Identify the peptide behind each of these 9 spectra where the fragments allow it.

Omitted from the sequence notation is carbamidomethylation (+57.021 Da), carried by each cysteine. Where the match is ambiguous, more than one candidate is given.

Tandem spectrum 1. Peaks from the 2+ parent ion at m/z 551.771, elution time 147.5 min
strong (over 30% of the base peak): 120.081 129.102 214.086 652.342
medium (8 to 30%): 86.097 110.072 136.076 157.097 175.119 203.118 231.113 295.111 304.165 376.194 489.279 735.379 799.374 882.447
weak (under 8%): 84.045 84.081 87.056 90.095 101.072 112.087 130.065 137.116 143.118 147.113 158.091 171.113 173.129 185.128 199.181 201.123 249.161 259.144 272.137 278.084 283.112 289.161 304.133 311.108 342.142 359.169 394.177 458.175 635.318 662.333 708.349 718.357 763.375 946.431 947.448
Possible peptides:
  GVFM(ox)YISNR (99%)
Bond coverage: 7 of 8; Protein's organism: Homo sapiens
Peaks accounted for: 120.081 is immonium F | 652.342 is y5 | 129.102 is a2 | 86.097 is immonium L/I | 376.194 is y3 | 489.279 is y4 | 735.379 is y6-CH4SO | 295.111 is internal FM(ox) | 882.447 is y7-CH4SO | 175.119 is y1 | 304.165 is b3 | 136.076 is immonium Y | 157.097 is b2 | 799.374 is y6 | 359.169 is y3-NH3 | 289.161 is y2 | 458.175 is internal FM(ox)Y | 283.112 is internal M(ox)Y-CO | 201.123 is internal IS | 635.318 is y5-NH3 | 272.137 is y2-NH3 | 112.087 is immonium R-NH3 | 158.091 is y1-NH3 | 394.177 is internal VFM(ox) | 311.108 is internal M(ox)Y | 87.056 is immonium N | 173.129 is internal IS-CO

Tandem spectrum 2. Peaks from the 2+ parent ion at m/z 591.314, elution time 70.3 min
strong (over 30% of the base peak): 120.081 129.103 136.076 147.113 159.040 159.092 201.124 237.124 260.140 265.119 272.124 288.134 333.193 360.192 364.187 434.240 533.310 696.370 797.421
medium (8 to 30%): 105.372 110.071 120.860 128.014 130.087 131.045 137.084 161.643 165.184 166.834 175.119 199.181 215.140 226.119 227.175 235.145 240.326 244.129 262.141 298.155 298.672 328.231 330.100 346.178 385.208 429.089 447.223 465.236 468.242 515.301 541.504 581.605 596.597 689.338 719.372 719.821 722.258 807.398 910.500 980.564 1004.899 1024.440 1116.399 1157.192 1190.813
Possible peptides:
  (carb)-DILTYVTWK (99%)
Bond coverage: 8 of 8; Protein's organism: Homo sapiens
Peaks accounted for: 272.124 is b2 | 434.240 is y3 | 333.193 is y2 | 201.124 is internal VT | 147.113 is y1 | 136.076 is immonium Y | 129.103 is y1-H2O | 797.421 is y6 | 265.119 is internal TY | 237.124 is internal TY-CO | 288.134 is internal TW | 533.310 is y4 | 260.140 is internal TW-CO | 159.092 is immonium W | 364.187 is internal TYV | 696.370 is y5 | 159.040 is b1 | 130.087 is y1-NH3 | 465.236 is internal TYVT | 346.178 is internal TYV-H2O | 131.045 is a1 | 199.181 is internal IL-CO | 215.140 is internal LT | 468.242 is b4-H2O | 910.500 is y7 | 385.208 is b3 | 515.301 is y4-H2O | 227.175 is internal IL | 244.129 is a2

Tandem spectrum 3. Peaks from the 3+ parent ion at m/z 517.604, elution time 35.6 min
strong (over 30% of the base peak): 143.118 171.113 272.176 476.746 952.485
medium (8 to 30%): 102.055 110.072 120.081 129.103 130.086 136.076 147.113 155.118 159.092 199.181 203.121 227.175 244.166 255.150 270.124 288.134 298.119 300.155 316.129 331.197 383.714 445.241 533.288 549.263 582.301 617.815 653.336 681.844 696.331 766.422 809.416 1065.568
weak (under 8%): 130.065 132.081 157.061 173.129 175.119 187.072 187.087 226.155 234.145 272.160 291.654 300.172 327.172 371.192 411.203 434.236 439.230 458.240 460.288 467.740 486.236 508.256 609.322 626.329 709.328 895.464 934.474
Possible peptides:
  (ac)-QEWQKRAHNRR (45%)
  LWQGLGNFSVNTSK (5%)
Peaks accounted for, assuming the first: 159.092 is immonium W | 102.055 is immonium E | 110.072 is immonium H | 175.119 is y1

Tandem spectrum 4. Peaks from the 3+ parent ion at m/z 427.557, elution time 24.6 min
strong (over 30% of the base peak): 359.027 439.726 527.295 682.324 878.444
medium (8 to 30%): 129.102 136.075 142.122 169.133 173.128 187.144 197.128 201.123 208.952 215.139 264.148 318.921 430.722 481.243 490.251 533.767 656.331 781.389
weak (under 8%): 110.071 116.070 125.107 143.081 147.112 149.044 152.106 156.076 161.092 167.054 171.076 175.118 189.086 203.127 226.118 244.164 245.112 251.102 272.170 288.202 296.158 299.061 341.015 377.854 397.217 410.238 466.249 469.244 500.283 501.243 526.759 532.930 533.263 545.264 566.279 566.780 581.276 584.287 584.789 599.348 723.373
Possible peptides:
  LTSTPVTDRGPH (99%)
Bond coverage: 9 of 11; Protein's organism: Homo sapiens
Peaks accounted for: 439.726 is y8^2+ | 682.324 is y6 | 878.444 is y8 | 187.144 is a2 | 173.128 is internal VT-CO | 215.139 is b2 | 781.389 is y7 | 197.128 is b2-H2O | 490.251 is y9^2+ | 201.123 is internal VT | 533.767 is y10^2+ | 430.722 is y8-H2O^2+ | 481.243 is y9-H2O^2+ | 584.789 is y11^2+ M+1 | 466.249 is y4 | 189.086 is internal TS | 110.071 is immonium H | 581.276 is y5 | 584.287 is y11^2+ | 161.092 is internal TS-CO | 171.076 is internal TS-H2O | 156.076 is y1

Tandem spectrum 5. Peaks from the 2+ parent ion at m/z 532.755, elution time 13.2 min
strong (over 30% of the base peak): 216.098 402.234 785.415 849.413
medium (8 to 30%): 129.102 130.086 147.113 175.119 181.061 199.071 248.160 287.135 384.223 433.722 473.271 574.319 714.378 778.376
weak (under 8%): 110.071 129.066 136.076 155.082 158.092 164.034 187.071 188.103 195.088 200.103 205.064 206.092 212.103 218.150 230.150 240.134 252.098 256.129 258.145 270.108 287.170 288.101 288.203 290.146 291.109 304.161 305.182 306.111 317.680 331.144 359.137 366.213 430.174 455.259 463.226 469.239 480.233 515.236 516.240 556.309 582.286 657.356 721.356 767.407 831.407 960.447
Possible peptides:
  SQAGM(ox)TAPGTK (99%)
Bond coverage: 9 of 10; Protein's organism: Homo sapiens
Peaks accounted for: 402.234 is y4 | 216.098 is b2 | 785.415 is y9-CH4SO | 849.413 is y9 | 778.376 is y8 | 714.378 is y8-CH4SO | 129.102 is y1-H2O | 473.271 is y5 | 574.319 is y6 | 384.223 is y4-H2O | 287.135 is b3 | 147.113 is y1 | 199.071 is b2-NH3 | 248.160 is y2 | 130.086 is y1-NH3 | 305.182 is y3 | 256.129 is internal PGT | 188.103 is a2 | 721.356 is y7 | 657.356 is y7-CH4SO | 270.108 is b3-NH3 | 831.407 is y9-H2O | 960.447 is y10-NH3 | 556.309 is y6-H2O | 288.101 is internal GM(ox)T-H2O | 455.259 is y5-H2O | 230.150 is y2-H2O | 155.082 is internal PG | 287.170 is y3-H2O | 480.233 is y10-H2O^2+ | 200.103 is internal QA | 129.066 is internal AG | 306.111 is internal GM(ox)T | 205.064 is internal GM(ox)

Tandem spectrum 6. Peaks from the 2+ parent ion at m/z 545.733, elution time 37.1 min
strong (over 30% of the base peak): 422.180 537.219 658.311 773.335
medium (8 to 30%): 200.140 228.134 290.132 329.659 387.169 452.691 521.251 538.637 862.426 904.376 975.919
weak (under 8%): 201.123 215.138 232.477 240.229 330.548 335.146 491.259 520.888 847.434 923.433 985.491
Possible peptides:
  WMDHVSCR (99%)
Bond coverage: 6 of 7; Protein's organism: Homo sapiens
Peaks accounted for: 537.219 is precursor-NH3^2+ | 773.335 is y6 | 658.311 is y5 | 422.180 is y3 | 904.376 is y7 | 521.251 is y4 | 329.659 is y5^2+ | 387.169 is y6^2+ | 290.132 is a2 | 452.691 is y7^2+ | 335.146 is y2

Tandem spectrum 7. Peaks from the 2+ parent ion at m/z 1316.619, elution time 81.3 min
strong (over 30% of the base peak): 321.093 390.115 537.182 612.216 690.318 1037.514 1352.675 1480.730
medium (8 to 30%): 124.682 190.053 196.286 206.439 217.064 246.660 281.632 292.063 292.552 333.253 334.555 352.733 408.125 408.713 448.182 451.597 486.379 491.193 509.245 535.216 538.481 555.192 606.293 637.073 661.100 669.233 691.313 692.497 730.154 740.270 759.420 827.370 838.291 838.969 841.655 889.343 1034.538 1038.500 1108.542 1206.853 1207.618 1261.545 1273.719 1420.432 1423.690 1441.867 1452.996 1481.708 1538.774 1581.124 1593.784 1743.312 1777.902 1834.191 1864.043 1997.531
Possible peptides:
  (ac)-M(ox)MSFGGADALLGAPFAPLHGGGSLHY (80%)
  (ac)-MM(ox)SFGGADALLGAPFAPLHGGGSLHY (15%)
Protein's organism: Homo sapiens
Peaks accounted for, assuming the first: 1352.675 is y13 | 1037.514 is y10 | 390.115 is b3-H2O | 537.182 is b4-H2O | 321.093 is b2 | 1480.730 is y15 | 612.216 is b5 | 690.318 is y7 | 190.053 is b1 | 408.125 is b3 | 740.270 is b7 | 827.370 is y8 | 1108.542 is y11 | 669.233 is b6 | 555.192 is b4 | 491.193 is b4-CH4SO | 1423.690 is y14

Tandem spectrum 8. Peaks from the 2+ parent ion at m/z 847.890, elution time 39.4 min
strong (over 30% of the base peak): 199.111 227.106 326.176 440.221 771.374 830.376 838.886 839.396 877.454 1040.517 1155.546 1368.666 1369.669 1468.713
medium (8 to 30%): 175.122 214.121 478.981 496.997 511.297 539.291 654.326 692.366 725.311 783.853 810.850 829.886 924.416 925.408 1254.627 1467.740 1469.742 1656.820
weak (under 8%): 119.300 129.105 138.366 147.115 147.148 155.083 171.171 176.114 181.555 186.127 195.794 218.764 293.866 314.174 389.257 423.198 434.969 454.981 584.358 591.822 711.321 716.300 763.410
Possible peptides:
  PEVNVDYNASSETLR as its M+1 isotope (90%)
Bond coverage: 10 of 14; Protein's organism: Homo sapiens
Peaks accounted for: 1155.546 is y10 | 227.106 is b2 | 1040.517 is y9 | 440.221 is b4 | 326.176 is b3 | 877.454 is y8 | 1369.669 is y12 M+1 | 1368.666 is y12 | 199.111 is a2 | 539.291 is b5 | 1254.627 is y11 | 692.366 is y6 | 1467.740 is y13 | 214.121 is internal VN | 511.297 is a5 | 654.326 is b6 | 175.122 is y1 | 763.410 is y7 | 423.198 is b4-NH3 | 389.257 is y3 | 186.127 is internal VN-CO

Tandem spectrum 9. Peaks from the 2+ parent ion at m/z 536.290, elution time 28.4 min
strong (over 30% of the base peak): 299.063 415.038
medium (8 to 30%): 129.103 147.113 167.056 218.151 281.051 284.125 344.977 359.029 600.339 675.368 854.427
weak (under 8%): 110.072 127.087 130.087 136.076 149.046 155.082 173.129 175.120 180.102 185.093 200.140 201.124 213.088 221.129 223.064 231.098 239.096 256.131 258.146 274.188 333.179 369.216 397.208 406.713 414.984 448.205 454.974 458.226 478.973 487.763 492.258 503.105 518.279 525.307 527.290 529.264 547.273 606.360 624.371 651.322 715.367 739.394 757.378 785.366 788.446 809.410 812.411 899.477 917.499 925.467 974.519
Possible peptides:
  PGEIKVDDAK (99%)
Bond coverage: 9 of 9; Protein's organism: Homo sapiens
Peaks accounted for: 218.151 is y2 | 854.427 is b8 | 129.103 is y1-H2O | 284.125 is b3 | 675.368 is y6 | 147.113 is y1 | 547.273 is y5 | 974.519 is y9 | 487.763 is y9^2+ | 788.446 is y7 | 397.208 is b4 | 155.082 is b2 | 130.087 is y1-NH3 | 369.216 is a4 | 333.179 is y3 | 925.467 is b9 | 200.140 is y2-H2O | 739.394 is b7 | 606.360 is b6-H2O | 458.226 is internal KVDD | 201.124 is y2-NH3 | 917.499 is y8 | 448.205 is y4 | 624.371 is b6 | 127.087 is a2 | 256.131 is a3 | 529.264 is y5-H2O | 525.307 is b5

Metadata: The specimen is from Homo sapiens. Fragmentation | HCD.